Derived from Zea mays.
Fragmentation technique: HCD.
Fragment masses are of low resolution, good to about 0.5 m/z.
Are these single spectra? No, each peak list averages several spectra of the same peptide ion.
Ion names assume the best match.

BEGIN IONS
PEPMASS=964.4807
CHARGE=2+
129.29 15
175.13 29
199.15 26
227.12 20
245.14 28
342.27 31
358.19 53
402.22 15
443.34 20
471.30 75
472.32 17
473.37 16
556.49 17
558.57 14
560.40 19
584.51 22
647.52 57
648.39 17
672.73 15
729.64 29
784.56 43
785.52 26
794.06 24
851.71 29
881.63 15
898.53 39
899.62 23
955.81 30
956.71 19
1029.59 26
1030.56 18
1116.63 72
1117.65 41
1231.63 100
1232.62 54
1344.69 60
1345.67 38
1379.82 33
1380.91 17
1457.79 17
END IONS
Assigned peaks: {"175.13": "y1", "402.22": "y3", "473.37": "y4", "560.40": "y5", "647.52": "y6", "784.56": "y7", "898.53": "y8", "1029.59": "y9", "1116.63": "y10", "1231.63": "y11", "1344.69": "y12", "1457.79": "y13", "729.64": "y13^2", "794.06": "y14^2", "851.71": "y15^2", "227.12": "b2", "342.27": "b3", "471.30": "b4", "584.51": "b5", "881.63": "b8-18", "199.15": "a2", "443.34": "a4", "556.49": "a5", "955.81": "p-18^2", "472.32": "b4 13C", "648.39": "y6 13C", "785.52": "y7 13C", "1117.65": "y10 13C", "1232.62": "y11 13C", "1345.67": "y12 13C"}
Proposed peptide: ILDELLDSMNHSSAQVR
Certainty: 99%
Explained intensity: 81%